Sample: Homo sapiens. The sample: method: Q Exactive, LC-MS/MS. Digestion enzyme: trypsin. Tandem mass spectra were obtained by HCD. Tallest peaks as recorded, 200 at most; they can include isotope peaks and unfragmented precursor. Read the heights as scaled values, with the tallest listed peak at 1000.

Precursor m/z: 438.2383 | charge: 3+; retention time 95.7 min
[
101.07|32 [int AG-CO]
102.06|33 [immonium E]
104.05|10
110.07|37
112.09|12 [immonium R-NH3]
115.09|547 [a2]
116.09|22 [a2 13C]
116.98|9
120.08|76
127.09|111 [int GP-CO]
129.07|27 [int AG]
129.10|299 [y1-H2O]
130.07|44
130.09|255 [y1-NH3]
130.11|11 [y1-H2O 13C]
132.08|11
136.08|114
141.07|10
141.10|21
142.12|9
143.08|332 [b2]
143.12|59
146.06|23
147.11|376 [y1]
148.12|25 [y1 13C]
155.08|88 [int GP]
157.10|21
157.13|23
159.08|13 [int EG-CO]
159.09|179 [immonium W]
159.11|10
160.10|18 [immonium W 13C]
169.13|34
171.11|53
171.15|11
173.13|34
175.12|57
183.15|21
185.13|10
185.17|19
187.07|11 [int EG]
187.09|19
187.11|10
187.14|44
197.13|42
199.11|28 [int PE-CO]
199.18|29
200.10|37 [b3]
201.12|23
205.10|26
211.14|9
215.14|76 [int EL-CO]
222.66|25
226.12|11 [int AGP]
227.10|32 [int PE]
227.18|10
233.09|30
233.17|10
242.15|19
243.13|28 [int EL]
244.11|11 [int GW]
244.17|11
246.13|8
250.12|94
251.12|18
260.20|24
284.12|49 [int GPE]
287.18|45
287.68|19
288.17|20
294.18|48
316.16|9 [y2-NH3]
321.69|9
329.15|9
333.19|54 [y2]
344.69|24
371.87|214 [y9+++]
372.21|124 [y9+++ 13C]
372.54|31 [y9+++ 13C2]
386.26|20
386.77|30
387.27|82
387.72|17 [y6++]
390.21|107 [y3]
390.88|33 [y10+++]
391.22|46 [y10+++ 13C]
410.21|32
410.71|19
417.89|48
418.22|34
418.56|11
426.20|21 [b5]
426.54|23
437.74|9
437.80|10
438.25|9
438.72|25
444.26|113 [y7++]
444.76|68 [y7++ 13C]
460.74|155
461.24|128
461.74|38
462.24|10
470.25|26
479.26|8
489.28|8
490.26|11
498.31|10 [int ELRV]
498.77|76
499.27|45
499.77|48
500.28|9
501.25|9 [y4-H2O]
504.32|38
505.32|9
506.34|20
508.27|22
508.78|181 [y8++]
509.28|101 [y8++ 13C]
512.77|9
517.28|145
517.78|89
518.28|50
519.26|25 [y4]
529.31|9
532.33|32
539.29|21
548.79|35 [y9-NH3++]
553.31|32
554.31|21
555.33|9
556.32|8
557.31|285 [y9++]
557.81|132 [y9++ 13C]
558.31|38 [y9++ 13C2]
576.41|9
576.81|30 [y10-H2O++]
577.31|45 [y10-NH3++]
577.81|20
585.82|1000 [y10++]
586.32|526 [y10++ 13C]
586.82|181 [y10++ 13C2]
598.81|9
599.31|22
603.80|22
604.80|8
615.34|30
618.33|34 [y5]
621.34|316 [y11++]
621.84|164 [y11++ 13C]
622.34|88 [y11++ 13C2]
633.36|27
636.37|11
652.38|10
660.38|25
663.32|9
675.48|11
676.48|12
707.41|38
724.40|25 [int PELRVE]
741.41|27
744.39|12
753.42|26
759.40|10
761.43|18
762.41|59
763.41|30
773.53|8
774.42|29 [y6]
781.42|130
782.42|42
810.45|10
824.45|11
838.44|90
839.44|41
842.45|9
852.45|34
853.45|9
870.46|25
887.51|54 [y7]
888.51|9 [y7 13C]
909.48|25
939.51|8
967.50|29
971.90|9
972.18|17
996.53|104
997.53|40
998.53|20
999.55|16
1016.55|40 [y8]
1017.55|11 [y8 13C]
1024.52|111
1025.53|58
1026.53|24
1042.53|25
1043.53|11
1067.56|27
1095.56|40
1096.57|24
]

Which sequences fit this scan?
AAGPELRVEGWK
How sure: 0.99